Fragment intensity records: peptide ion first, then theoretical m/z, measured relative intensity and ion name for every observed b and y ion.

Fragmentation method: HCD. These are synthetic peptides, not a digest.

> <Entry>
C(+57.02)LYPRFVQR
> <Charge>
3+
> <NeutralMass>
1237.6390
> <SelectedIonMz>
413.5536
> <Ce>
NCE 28
         m/z    abundance        label
======================================
     175.119           12           y1
     274.122            7           b2
     303.178            3           y2
     353.211            3         y5^2
     401.738           54         y6^2
     402.246           20           y3
     437.185            1           b3
     483.269          100         y7^2
     539.811           38         y8^2
     549.314            2           y4
$$$$

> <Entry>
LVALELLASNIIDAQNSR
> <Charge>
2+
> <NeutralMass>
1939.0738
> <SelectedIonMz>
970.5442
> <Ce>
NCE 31
         m/z    abundance        label
======================================
     175.119            7           y1
     213.160           19           b2
     262.151            7           y2
     284.197           38           b3
     376.194           14           y3
     397.281           12           b4
     504.252           15           y4
     526.324           40           b5
     575.290           48           y5
     639.408           41           b6
     690.317           35           y6
     752.492           13           b7
     803.401           38           y7
     823.529            8           b8
     916.485           19           y8
    1030.528           34           y9
    1117.560           83          y10
    1137.688            6          b11
    1188.597          100          y11
    1301.681           49          y12
    1414.765           28          y13
    1543.807           14          y14
    1727.929            2          y16
$$$$

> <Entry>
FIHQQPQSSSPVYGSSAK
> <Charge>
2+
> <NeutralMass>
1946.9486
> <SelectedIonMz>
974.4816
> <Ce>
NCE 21
         m/z    abundance        label
======================================
     305.182            9           y3
     398.219           22           b3
     526.277           31           b4
     612.299           14           y6
     654.336           85           b5
     808.420           15           y8
     844.405          100        y16^2
     895.452           10           y9
    1140.543           11          b10
    1294.627           94          y13
    1336.664           10          b12
    1422.686           24          y14
    1550.745           11          y15
$$$$

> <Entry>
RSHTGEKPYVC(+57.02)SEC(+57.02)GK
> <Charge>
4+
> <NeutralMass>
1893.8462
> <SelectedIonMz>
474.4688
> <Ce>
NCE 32
         m/z    abundance        label
======================================
     147.113           25           y1
     191.103           24         b3^2
     204.134           30           y2
     241.627           11         b4^2
     244.140           20           b2
     334.659           16         b6^2
     364.165           77           y3
     381.199           54           b3
     398.707           22         b7^2
     493.208           31           y4
     528.765           32         b9^2
     550.231           10         y9^2
     578.299           14        b10^2
     580.240           83           y5
     668.311           34           b6
     740.270          100           y6
     796.406           13           b7
     839.339           23           y7
$$$$

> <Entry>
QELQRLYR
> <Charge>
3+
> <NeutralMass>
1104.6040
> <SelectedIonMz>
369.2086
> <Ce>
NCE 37
         m/z    abundance        label
======================================
     175.119          100           y1
     304.187           17         y4^2
     338.182           39           y2
     368.217           36         y5^2
     384.722            2         b6^2
     424.759           45         y6^2
     451.266           44           y3
     466.253            2         b7^2
     489.280           10         y7^2
$$$$

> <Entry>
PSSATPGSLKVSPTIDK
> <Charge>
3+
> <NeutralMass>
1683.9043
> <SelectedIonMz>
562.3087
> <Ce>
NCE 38
         m/z    abundance        label
======================================
     147.113           60           y1
     185.092           49           b2
     262.140          100           y2
     272.124           16           b3
     343.161           21           b4
     375.224           27           y3
     444.209           20           b5
     444.263            4         y8^2
     476.271           13           y4
     544.322            2        y10^2
     556.801            3        b12^2
     572.832           13        y11^2
     573.324           79           y5
     598.283            5           b7
     621.359           98        y12^2
     660.356           86           y6
     671.882           16        y13^2
     685.315            4           b8
     707.401            4        y14^2
     750.917            5        y15^2
     759.425           61           y7
     794.433           10        y16^2
     798.399            4           b9
     887.520           35           y8
    1000.604           13           y9
    1025.563            2          b11
    1087.636            8          y10
    1112.595            2          b12
    1144.657           17          y11
    1241.710           58          y12
$$$$

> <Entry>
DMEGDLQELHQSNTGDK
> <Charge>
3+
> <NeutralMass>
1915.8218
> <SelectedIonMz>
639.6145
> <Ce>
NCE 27
         m/z    abundance        label
======================================
     147.113           11           y1
     247.075           30           b2
     319.161            4           y3
     376.117            7           b3
     443.704            5         y8^2
     500.246            5         y9^2
     564.768            7        y10^2
     621.284           13           y6
     628.797           10        y11^2
     685.339           20        y12^2
     742.852           13        y13^2
     749.342           10           y7
     771.363           80        y14^2
     835.884          100        y15^2
     886.401           17           y8
     999.485            4           y9
    1128.528            4          y10
$$$$

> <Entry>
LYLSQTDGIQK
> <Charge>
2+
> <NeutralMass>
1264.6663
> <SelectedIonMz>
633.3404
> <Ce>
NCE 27
         m/z    abundance        label
======================================
     147.113            8           y1
     275.171            8           y2
     277.155          100           b2
     390.239           15           b3
     395.209            2         y7^2
     438.725            2         y8^2
     445.277           10           y4
     477.271            5           b4
     495.267           15         y9^2
     560.304            9           y5
     576.798            9        y10^2
     605.329            5           b5
     661.352           23           y6
     789.410           15           y7
     821.404            2           b7
     876.442           69           y8
     878.425            2           b8
     989.526           63           y9
    1119.568            3          b10
    1152.589            6          y10
$$$$

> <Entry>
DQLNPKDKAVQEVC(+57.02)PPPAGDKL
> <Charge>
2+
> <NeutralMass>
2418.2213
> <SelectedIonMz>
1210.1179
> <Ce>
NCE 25
         m/z    abundance        label
======================================
     244.093            8           b2
     260.197            5           y2
     471.220            5           b4
     600.335            8           y6
     697.388           14           y7
     794.441          100           y8
     811.394           35           b7
     939.489           14           b8
     954.471           24           y9
     975.012           61        y18^2
     994.499            8        b18^2
    1010.527            9           b9
    1032.033           24        y19^2
    1053.540            7          y10
    1080.523           48        b20^2
    1088.575           16        y20^2
    1109.595           18          b10
    1144.571           56        b21^2
    1152.604           77        y21^2
    1182.582           12          y11
    1237.654            8          b11
    1310.641            8          y12
    1465.765           14          b13
    1625.795            8          b14
$$$$

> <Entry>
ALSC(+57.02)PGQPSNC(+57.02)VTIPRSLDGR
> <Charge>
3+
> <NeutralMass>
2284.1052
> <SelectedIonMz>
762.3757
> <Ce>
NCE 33
         m/z    abundance        label
======================================
     175.119            3           y1
     185.128           19           b2
     232.140           50           y2
     272.160            7           b3
     400.722            2         y7^2
     432.191            3           b4
     457.264            1         y8^2
     507.788            1         y9^2
     547.283            2           y5
     557.322            1        y10^2
     586.265            1           b6
     637.338            2        y11^2
     694.359            2        y12^2
     714.324            2           b7
     737.875            4        y13^2
     786.402          100        y14^2
     800.437            2           y7
     850.431            4        y15^2
     878.942           15        y16^2
     927.468           87        y17^2
    1007.483            5        y18^2
    1027.493            3        b19^2
    1050.999           10        y19^2
$$$$

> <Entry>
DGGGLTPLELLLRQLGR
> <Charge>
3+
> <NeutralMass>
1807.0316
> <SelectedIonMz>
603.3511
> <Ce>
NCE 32
         m/z    abundance        label
======================================
     173.056            8           b2
     175.119            2           y1
     230.077            6           b3
     232.140            1           y2
     287.099           14           b4
     345.224            1           y3
     371.738            1         y6^2
     400.183            4           b5
     428.280            1         y7^2
     473.283            1           y4
     484.822            4         y8^2
     501.230            3           b6
     549.343            2         y9^2
     605.885            3        y10^2
     629.384            1           y5
     654.411          100        y11^2
     704.935           70        y12^2
     761.477           14        y13^2
     789.988           15        y14^2
     818.499           15        y15^2
     847.010            2        y16^2
     855.552            1           y7
     968.636            1           y8
$$$$

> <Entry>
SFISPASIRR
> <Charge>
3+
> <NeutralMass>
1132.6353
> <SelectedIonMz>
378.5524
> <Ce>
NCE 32
         m/z    abundance        label
======================================
     175.119           29           y1
     222.656            1         y3^2
     235.108           15           b2
     266.172            2         y4^2
     301.690            3         y5^2
     331.220            2           y2
     348.192            1           b3
     350.217           94         y6^2
     393.733          100         y7^2
     444.304            2           y3
     450.275           54         y8^2
     523.809            3         y9^2
     531.336            6           y4
     602.373            7           y5
     699.426            9           y6
     786.458            3           y7
$$$$

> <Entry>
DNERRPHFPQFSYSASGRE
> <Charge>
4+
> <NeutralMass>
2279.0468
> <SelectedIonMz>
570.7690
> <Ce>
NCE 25
         m/z    abundance        label
======================================
     148.060           45           y1
     260.130            6         y5^2
     303.646           14         y6^2
     361.183           21           y3
     385.177           10         y7^2
     426.543           21        b10^3
     448.215           81           y4
     453.220           10         b7^2
     475.565           12        b11^3
     504.576           27        b12^3
     519.252           71           y5
     526.755            9         b8^2
     587.941           18        b14^3
     606.284          100           y6
     639.310           70        b10^2
     712.845           50        b11^2
     756.361           77        b12^2
     769.348           32           y7
     837.892           41        b13^2
     856.380            7           y8
$$$$

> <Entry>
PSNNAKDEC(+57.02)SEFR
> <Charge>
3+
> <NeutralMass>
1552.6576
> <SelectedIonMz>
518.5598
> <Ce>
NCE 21
         m/z    abundance        label
======================================
     185.092           10           b2
     322.187           27           y2
     364.172           10         b7^2
     413.178            3           b4
     414.171            4         y6^2
     428.693           13         b8^2
     484.215            3           b5
     508.709            5         b9^2
     538.262           14           y4
     571.251           16         y9^2
     616.746           26        b11^2
     628.272           13        y10^2
     685.294           66        y11^2
     698.293           11           y5
     728.810          100        y12^2
     827.335            4           y6
     942.362           11           y7
$$$$